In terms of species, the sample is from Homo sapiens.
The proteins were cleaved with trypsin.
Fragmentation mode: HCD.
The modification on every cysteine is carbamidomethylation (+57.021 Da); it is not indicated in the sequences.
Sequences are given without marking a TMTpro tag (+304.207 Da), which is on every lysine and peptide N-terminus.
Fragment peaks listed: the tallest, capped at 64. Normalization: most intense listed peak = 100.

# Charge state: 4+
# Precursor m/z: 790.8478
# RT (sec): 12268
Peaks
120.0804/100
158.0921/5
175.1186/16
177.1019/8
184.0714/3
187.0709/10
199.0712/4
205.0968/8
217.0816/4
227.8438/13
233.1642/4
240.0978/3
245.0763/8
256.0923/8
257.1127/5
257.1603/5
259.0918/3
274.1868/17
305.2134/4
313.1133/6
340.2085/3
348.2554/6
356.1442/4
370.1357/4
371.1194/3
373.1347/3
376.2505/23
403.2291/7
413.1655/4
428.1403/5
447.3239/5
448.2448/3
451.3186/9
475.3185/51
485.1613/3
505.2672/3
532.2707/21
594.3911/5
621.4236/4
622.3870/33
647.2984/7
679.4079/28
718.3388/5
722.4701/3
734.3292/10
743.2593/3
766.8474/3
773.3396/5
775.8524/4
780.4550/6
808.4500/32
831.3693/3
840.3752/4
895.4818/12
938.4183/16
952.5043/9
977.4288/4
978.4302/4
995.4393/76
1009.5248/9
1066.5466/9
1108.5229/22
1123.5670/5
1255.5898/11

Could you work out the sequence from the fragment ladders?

With a charge of 4+, the precursor at m/z 790.8478 amounts to 3159.362 Da as a neutral molecule.

Beginning at water plus a proton (19.018), read the y ions from the C-terminus:
y1 175.1186: +156.1008 = R
y2 274.1868: +99.0682 = V
y3 403.2291: +129.0423 = E
y4 532.2707: +129.0416 = E
y5 647.2984: +115.0277 = D
y6 734.3292: +87.0308 = S
y8 938.4183: +204.0891 = a gap that may be F + G (this step gives no order)
y9 995.4393: +57.0210 = G
y10 1108.5229: +113.0836 = L/I
y11 1255.5898: +147.0669 = F
From the final y ion to the whole peptide (MH+): 1904.78 = a stretch of undetermined residues

Reading the b ions from the N-terminus, with a proton (1.007) as the start:
b1 376.2505: +375.2432 = A with the terminal +304.21
b2 475.3185: +99.0680 = V
b3 622.3870: +147.0685 = F
b4 679.4079: +57.0209 = G
b5 808.4500: +129.0421 = E
b6 895.4818: +87.0318 = S
b7 952.5043: +57.0225 = G
b8 1009.5248: +57.0205 = G
b9 1066.5466: +57.0218 = G
b10 1123.5670: +57.0204 = G

Across the two ladders, b 1123.5670 to the complement of y 1255.5898: 782.22 = a stretch of undetermined residues

Putting the steps together: AVFGESGGGG[gap 782.22]FLG[gap 204.0891]SDEEVR. This is not a full sequence. Any L could be I.

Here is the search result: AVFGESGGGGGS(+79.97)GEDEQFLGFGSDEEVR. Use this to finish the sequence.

782.22 = GS(+79.97)GEDEQ (calculated 782.212)
204.0891 = FG (calculated 204.090)
Total: 3159.363 Da calculated, 3159.362 Da from the precursor.

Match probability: 99%
Fragment annotation:
175.1186,y1
274.1868,y2
403.2291,y3
532.2707,y4
647.2984,y5
734.3292,y6
938.4183,y8
995.4393,y9
1108.5229,y10
1255.5898,y11
376.2505,b1
475.3185,b2
622.3870,b3
679.4079,b4
808.4500,b5
895.4818,b6
952.5043,b7
1009.5248,b8
1066.5466,b9
1123.5670,b10
158.0921,y1-NH3
257.1603,y2-NH3
773.3396,y7-H2O
977.4288,y9-H2O
348.2554,a1
447.3239,a2
594.3911,a3
780.4550,a5
177.1019,int. FG-CO
187.0709,int. GE
199.0712,int. ES-H2O
205.0968,int. FG
217.0816,int. ES
245.0763,int. ED
259.0918,int. EE
373.1347,int. DEQ
120.0804,immonium F
305.2134,intact tag
978.4302,y9-H2O iso1